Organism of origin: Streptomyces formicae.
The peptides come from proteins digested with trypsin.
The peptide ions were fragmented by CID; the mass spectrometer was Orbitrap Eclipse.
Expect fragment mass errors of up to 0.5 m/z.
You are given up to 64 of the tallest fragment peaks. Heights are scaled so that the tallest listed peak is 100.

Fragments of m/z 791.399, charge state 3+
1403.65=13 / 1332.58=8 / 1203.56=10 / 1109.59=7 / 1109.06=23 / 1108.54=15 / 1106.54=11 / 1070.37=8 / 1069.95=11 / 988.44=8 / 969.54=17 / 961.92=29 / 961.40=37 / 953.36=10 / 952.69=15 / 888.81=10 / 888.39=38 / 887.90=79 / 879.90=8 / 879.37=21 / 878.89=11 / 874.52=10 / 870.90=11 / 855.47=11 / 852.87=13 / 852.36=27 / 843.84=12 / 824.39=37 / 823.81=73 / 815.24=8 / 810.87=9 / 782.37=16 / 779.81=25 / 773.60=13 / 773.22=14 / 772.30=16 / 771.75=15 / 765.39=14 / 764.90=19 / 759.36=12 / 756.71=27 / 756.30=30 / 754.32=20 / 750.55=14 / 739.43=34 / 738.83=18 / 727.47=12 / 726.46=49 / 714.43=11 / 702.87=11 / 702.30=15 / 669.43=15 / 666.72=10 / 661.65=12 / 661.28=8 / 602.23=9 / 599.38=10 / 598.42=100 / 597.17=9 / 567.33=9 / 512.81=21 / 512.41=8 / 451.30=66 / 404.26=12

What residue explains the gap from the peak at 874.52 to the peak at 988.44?
Measured gap 113.92 versus residue mass 114.04: a match to asparagine (N).

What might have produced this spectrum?
[TMTpro]-VYFC[Carbamidomethyl]NSGAEANEGAFK[TMTpro] (99%)

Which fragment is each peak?
404.26 (b1); 451.30 (y1); 567.33 (b2); 598.42 (y2); 599.38 (y2+i); 602.23 (b8(2+)); 666.72 (b9(2+)); 669.43 (y3); 702.30 (b10(2+)); 714.43 (b3); 726.46 (y4); 727.47 (y4+i); 759.36 (b11(2+)); 823.81 (b12(2+)); 852.36 (b13(2+)); 855.47 (y5); 874.52 (b4); 887.90 (b14(2+)); 961.40 (b15(2+)); 969.54 (y6); 988.44 (b5); 1203.56 (b8); 1332.58 (b9); 1403.65 (b10)

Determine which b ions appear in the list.
b1, b2, b3, b4, b5, b8, b9, b10, b11, b12, b13, b14 and b15.

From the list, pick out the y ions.
y1, y2, y3, y4, y5 and y6.

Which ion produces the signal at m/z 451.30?
The m/z 451.30 peak is y1, meaning the last residue (K), charge 1+.